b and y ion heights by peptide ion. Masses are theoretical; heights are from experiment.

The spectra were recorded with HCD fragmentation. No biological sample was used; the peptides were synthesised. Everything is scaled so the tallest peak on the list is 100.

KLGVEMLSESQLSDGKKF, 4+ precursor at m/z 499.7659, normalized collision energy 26
166.086 15.00 = y1, 264.163 2.00 = b5(2+)
294.181 3.00 = y2, 329.683 1.00 = b6(2+)
341.182 1.00 = y6(2+), 386.225 2.00 = b7(2+)
397.724 1.00 = y7(2+), 398.276 5.00 = b4
409.207 7.00 = y11(3+), 429.741 2.00 = b8(2+)
446.902 6.00 = y12(3+), 461.753 2.00 = y8(2+)
479.298 3.00 = y4, 490.582 2.00 = y13(3+)
494.263 2.00 = b9(2+), 505.269 21.00 = y9(2+)
527.319 26.00 = b5, 569.791 15.00 = y10(2+)
594.325 2.00 = y5, 613.307 100.00 = y11(2+)
658.359 47.00 = b6, 669.849 25.00 = y12(2+)
681.357 4.00 = y6, 735.369 6.00 = y13(2+)
771.443 6.00 = b7, 794.441 3.00 = y7
1009.531 1.00 = y9

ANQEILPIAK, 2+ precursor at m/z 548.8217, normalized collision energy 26
147.113 8.00 = y1, 186.087 29.00 = b2
218.150 14.00 = y2, 314.146 20.00 = b3
327.731 2.00 = y6(2+), 331.234 3.00 = y3
428.287 100.00 = y4, 443.188 18.01 = b4
456.282 27.00 = y8(2+), 513.303 10.00 = y9(2+)
541.371 66.99 = y5, 556.273 10.00 = b5
654.455 70.02 = y6, 669.357 5.00 = b6
783.497 64.01 = y7, 911.556 30.00 = y8

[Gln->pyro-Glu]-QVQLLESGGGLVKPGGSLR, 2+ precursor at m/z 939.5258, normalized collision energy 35
175.119 6.00 = y1, 211.108 5.00 = b2
288.203 1.00 = y2, 339.166 100.00 = b3
375.235 1.00 = y3, 432.257 1.00 = y4
452.250 50.98 = b4, 489.278 3.00 = y5
520.814 1.00 = y11(2+), 549.325 3.00 = y12(2+)
565.334 17.00 = b5, 586.331 58.98 = y6
592.841 6.00 = y13(2+), 657.362 4.00 = y14(2+)
694.377 5.00 = b6, 695.390 1.00 = b14(2+)
713.904 5.00 = y15(2+), 714.426 21.00 = y7
770.446 3.00 = y16(2+), 781.409 1.00 = b7
813.494 9.00 = y8, 895.452 1.00 = b9
926.578 3.00 = y9, 952.473 2.00 = b10
983.600 4.00 = y10, 1040.621 7.00 = y11
1097.643 17.00 = y12, 1184.675 31.01 = y13
1313.717 27.00 = y14, 1426.801 11.00 = y15
1539.885 2.00 = y16

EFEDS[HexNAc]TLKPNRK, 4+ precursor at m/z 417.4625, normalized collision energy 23
147.113 5.00 = y1, 257.658 22.00 = y4(2+)
277.118 18.01 = b2, 321.706 26.00 = y5(2+)
378.248 26.00 = y6(2+), 428.772 77.98 = y7(2+)
514.310 100.00 = y4, 642.405 10.00 = y5

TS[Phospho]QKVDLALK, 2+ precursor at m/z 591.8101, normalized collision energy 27
147.113 93.99 = y1, 260.197 52.00 = y2
269.053 4.00 = b2, 331.234 24.00 = y3
393.758 5.00 = y7(2+), 444.318 93.99 = y4
457.787 27.00 = y8(2+), 541.286 13.00 = y9(2+)
559.345 40.99 = y5, 624.275 2.00 = b5
658.413 100.00 = y6, 739.302 5.00 = b6
786.508 38.99 = y7, 914.567 5.00 = y8
923.423 5.00 = b8, 1036.507 2.00 = b9

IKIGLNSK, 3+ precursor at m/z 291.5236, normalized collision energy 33
147.113 62.01 = y1, 234.145 100.00 = y2
242.186 11.00 = b2, 348.188 64.01 = y3
355.270 2.00 = b3, 380.240 2.00 = y7(2+)
412.292 9.00 = b4, 461.272 15.00 = y4
518.293 93.02 = y5, 631.377 40.99 = y6

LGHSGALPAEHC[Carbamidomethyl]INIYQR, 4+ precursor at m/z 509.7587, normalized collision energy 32
171.113 2.00 = b2, 175.119 14.00 = y1
233.624 3.00 = y3(2+), 290.166 3.00 = y4(2+)
303.178 20.00 = y2, 308.172 6.00 = b3
318.677 2.00 = b7(2+), 367.203 3.00 = b8(2+)
395.204 5.00 = b4, 452.225 6.00 = b5
466.241 62.99 = y3, 467.243 18.01 = b10(2+)
467.563 18.01 = y11(3+), 483.745 2.00 = y7(2+)
505.258 22.00 = y12(3+), 523.262 91.02 = b6
524.265 27.00 = b15(3+), 535.773 3.00 = b11(2+)
552.274 25.00 = y8(2+), 579.325 21.00 = y4
615.788 9.00 = b12(2+), 616.796 9.00 = y9(2+)
621.305 2.00 = b17(3+), 636.346 30.00 = b7
652.314 23.00 = y10(2+), 672.330 4.00 = b13(2+)
693.368 33.01 = y5, 700.841 100.00 = y11(2+)
729.351 16.00 = b14(2+), 806.452 15.00 = y6
966.483 22.00 = y7, 1103.542 8.00 = y8
1232.584 2.00 = y9

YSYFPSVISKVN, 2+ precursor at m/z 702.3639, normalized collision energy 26
133.061 4.00 = y1, 232.129 2.00 = y2
251.103 13.00 = b2, 360.224 6.00 = y3
414.166 32.01 = b3, 422.250 28.00 = y8(2+)
447.256 14.00 = y4, 495.785 12.00 = y9(2+)
560.340 13.00 = y5, 561.234 10.00 = b4
577.316 1.00 = y10(2+), 636.337 1.00 = b11(2+)
658.287 1.00 = b5, 659.409 4.00 = y6
746.441 7.00 = y7, 843.493 100.00 = y8
957.472 1.00 = b8, 990.562 14.00 = y9
1153.625 5.00 = y10, 1172.599 1.00 = b10
1240.657 3.00 = y11, 1271.667 3.00 = b11

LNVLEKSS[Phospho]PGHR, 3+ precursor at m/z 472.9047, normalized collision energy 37
156.593 2.00 = y2(2+), 175.119 85.01 = y1
228.134 58.01 = b2, 233.630 5.00 = y4(2+)
312.178 9.00 = y2, 327.203 13.00 = b3
369.199 10.00 = y3, 424.692 7.00 = y7(2+)
466.252 100.00 = y4, 545.756 4.00 = y9(2+)
553.268 9.00 = b10(2+), 633.250 3.00 = y5
720.282 10.00 = y6, 848.377 21.00 = y7
1090.504 3.00 = y9

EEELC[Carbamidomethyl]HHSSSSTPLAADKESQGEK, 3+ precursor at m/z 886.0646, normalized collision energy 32
147.113 25.00 = y1, 259.092 16.66 = b2
333.177 25.00 = y3, 388.135 25.00 = b3
403.206 16.66 = y7(2+), 461.235 16.66 = y4
496.238 16.66 = y9(2+), 531.757 16.66 = y10(2+)
548.267 41.67 = y5, 598.735 16.66 = b10(2+)
636.825 100.00 = y12(2+), 677.310 41.67 = y6
692.775 25.00 = b12(2+), 797.844 25.00 = b14(2+)
805.405 33.33 = y7, 833.362 8.33 = b15(2+)
861.413 25.00 = y17(2+), 920.432 50.00 = y8
929.943 41.67 = y18(2+), 935.368 25.00 = b7
991.469 75.00 = y9, 998.472 16.66 = y19(2+)
1062.506 75.00 = y10, 1078.487 16.66 = y20(2+)
1175.590 25.00 = y11, 1199.551 16.66 = y22(2+)
1272.643 83.35 = y12, 1283.496 16.66 = b11

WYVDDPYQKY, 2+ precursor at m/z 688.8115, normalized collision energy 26
182.081 5.00 = y1, 310.176 28.00 = y2
350.150 54.98 = b2, 438.235 7.00 = y3
449.218 9.00 = b3, 564.245 4.00 = b4
595.772 2.00 = y9(2+), 601.298 3.00 = y4
679.272 10.00 = b5, 698.351 64.99 = y5
776.325 2.00 = b6, 813.378 18.99 = y6
928.405 39.99 = y7, 939.388 5.00 = b7
1027.473 100.00 = y8, 1067.447 9.00 = b8
1190.536 32.01 = y9, 1195.542 1.00 = b9

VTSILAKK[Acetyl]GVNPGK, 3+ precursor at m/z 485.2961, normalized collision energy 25
201.123 18.01 = b2, 301.187 6.00 = y3
371.216 1.00 = y7(2+), 415.230 2.00 = y4
435.264 3.00 = y8(2+), 470.782 10.00 = y9(2+)
527.324 24.00 = y10(2+), 571.320 3.00 = y6
583.866 12.00 = y11(2+), 627.382 100.00 = y12(2+)
677.906 50.00 = y13(2+), 741.425 4.00 = y7
869.520 2.00 = y8, 940.557 3.00 = y9
1053.641 2.00 = y10

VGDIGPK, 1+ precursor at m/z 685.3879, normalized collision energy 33
147.113 9.00 = y1, 157.097 3.00 = b2
244.166 60.99 = y2, 272.124 27.00 = b3
301.187 100.00 = y3, 414.271 64.01 = y4
442.230 6.00 = b5, 529.298 8.00 = y5
539.282 1.00 = b6, 586.320 11.00 = y6

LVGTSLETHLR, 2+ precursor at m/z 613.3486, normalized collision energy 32
175.119 9.00 = y1, 213.160 30.00 = b2
270.181 8.00 = b3, 288.203 6.00 = y2
371.229 3.00 = b4, 384.722 3.00 = y6(2+)
425.262 6.00 = y3, 428.238 9.00 = y7(2+)
458.261 1.00 = b5, 469.751 4.00 = b9(2+)
478.762 7.00 = y8(2+), 507.272 27.00 = y9(2+)
526.310 18.99 = y4, 556.807 12.00 = y10(2+)
655.352 23.00 = y5, 768.436 16.00 = y6
855.468 31.01 = y7, 938.494 2.00 = b9
956.516 9.00 = y8, 1013.537 100.00 = y9
1112.606 5.00 = y10